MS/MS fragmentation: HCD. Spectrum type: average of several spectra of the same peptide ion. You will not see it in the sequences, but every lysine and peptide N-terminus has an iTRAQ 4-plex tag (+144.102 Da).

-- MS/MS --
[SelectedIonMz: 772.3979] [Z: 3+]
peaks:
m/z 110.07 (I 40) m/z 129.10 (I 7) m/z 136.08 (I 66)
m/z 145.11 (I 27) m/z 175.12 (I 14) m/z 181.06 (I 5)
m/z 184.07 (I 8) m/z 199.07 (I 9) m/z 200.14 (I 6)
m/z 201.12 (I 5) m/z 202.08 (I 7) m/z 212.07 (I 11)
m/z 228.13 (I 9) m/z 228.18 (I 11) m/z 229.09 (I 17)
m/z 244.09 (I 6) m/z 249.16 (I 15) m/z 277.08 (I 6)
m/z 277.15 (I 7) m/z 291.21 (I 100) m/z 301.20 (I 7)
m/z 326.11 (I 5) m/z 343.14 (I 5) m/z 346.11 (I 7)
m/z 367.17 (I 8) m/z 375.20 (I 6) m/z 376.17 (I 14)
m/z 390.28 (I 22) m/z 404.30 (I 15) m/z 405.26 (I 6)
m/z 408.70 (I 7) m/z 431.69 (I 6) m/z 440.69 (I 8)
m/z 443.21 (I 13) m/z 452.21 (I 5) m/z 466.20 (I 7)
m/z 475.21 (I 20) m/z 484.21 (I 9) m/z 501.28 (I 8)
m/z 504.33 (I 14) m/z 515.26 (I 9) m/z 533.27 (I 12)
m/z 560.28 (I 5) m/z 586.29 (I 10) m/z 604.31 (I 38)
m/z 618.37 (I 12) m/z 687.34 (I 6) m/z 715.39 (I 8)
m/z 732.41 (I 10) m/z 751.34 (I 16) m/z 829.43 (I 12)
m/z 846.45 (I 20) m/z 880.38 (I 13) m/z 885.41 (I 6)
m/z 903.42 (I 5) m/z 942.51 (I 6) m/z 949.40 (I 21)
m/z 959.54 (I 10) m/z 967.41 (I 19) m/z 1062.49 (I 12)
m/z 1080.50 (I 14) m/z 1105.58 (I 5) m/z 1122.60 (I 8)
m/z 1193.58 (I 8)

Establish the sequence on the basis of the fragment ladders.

For precursor m/z 772.3979 and charge 3+: neutral mass 2314.172 Da.

y series (read from the C-terminus; start 19.018, water plus a proton):
y1 291.21: +272.19 = K(+144.10)
y2 390.28: +99.07 = V
y3 504.33: +114.05 = N
y4 618.37: +114.04 = N
y5 732.41: +114.04 = N
y6 846.45: +114.04 = N
y7 959.54: +113.09 = L/I
y8 1122.60: +163.06 = Y
Last y ion to MH+: 1192.58 = an unassigned stretch

Reading from the N-terminal end, the b series starts at a proton (1.007):
b2 375.20: +374.19 = possibly E + T, or M + V, after taking off the terminal +144.10 (order not shown)
b4 533.27: +158.07 = possibly A + S, or G + T (order not shown)
b5 604.31: +71.04 = A
b6 751.34: +147.03 = M(+15.99)
b7 880.38: +129.04 = E
b8 967.41: +87.03 = S
b9 1080.50: +113.09 = L/I
b10 1193.58: +113.08 = L/I

That gives [374.19][158.07]AM[Oxidation]ESLLYLNNNNVK; these steps do not settle the rest. Read L as L or I.

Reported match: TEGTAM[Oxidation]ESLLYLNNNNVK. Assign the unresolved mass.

374.19 Da is [iTRAQ4plex]-TE, whose residues add up to 374.192.
158.07 Da is GT, whose residues add up to 158.069.
The peptide's calculated mass is 2314.172 Da.

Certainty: secure
Marked peaks:
Imm-Y: 136.08
intact tag: 145.11
int LN-CO: 200.14
int SL: 201.12
int LN: 228.13
int NN: 229.09
int LY-CO: 249.16
int M[Oxidation]E: 277.08
int LY: 277.15
y1: 291.21
int NNN: 343.14
b2: 375.20
y2: 390.28
y3: 504.33
b4-H2O: 515.26
b4: 533.27
b5-H2O: 586.29
b5: 604.31
y4: 618.37
b6-CH4SO: 687.34
y5-NH3: 715.39
y5: 732.41
b6: 751.34
y6-NH3: 829.43
y6: 846.45
b7: 880.38
b8-CH4SO: 903.42
b8-H2O: 949.40
y7: 959.54
b8: 967.41
b9-H2O: 1062.49
b9: 1080.50
y8-NH3: 1105.58
y8: 1122.60
b10: 1193.58